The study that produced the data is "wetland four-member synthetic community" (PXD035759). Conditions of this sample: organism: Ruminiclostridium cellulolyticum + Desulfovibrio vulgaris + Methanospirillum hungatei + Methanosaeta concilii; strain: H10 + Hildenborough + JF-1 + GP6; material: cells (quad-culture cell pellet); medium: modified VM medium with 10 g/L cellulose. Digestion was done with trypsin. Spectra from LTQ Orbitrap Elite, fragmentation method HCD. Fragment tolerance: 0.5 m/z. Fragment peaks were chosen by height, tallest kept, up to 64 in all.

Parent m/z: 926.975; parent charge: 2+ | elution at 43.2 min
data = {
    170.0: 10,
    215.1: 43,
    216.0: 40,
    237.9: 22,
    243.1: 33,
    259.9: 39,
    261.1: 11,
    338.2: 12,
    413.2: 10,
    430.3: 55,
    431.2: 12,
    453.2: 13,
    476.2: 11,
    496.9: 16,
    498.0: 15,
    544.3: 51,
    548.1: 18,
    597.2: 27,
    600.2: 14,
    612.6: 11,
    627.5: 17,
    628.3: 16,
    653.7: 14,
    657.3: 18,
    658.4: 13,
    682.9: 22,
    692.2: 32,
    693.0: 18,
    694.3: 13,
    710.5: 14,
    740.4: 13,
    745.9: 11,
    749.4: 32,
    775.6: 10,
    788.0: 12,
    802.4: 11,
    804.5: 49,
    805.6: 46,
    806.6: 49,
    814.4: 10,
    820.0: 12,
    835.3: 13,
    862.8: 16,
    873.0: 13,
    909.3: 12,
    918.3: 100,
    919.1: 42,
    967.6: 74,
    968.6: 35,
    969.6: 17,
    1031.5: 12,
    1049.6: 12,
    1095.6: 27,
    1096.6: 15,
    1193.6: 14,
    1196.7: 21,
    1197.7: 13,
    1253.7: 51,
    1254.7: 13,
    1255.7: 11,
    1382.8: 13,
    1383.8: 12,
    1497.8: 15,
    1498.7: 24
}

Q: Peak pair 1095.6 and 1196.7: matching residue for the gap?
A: Here the gap is 101.1, a match for threonine (T) with its residue mass of 101.0.

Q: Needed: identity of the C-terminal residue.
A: R, arginine.

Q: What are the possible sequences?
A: ELLDEGTKYFINPTGR
Confidence in the match: near certain, 99%

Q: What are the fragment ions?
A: 215.1: a2 | 243.1: b2 | 338.2: b3-H2O | 413.2: y4-NH3 | 430.3: y4 | 431.2: y4 13C | 544.3: y5 | 627.5: y11^2 | 657.3: b6 or y6 | 692.2: y12^2 | 740.4: b7-H2O | 749.4: y13^2 | 804.5: y7 | 862.8: y15^2 | 918.3: parent-H2O^2 | 967.6: y8 | 968.6: y8 13C | 1031.5: b9-H2O | 1049.6: b9 | 1095.6: y9 | 1096.6: y9 13C | 1196.7: y10 | 1197.7: y10 13C | 1253.7: y11 | 1254.7: y11 13C | 1382.8: y12 | 1383.8: y12 13C | 1497.8: y13

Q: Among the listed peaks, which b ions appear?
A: b2 and b9.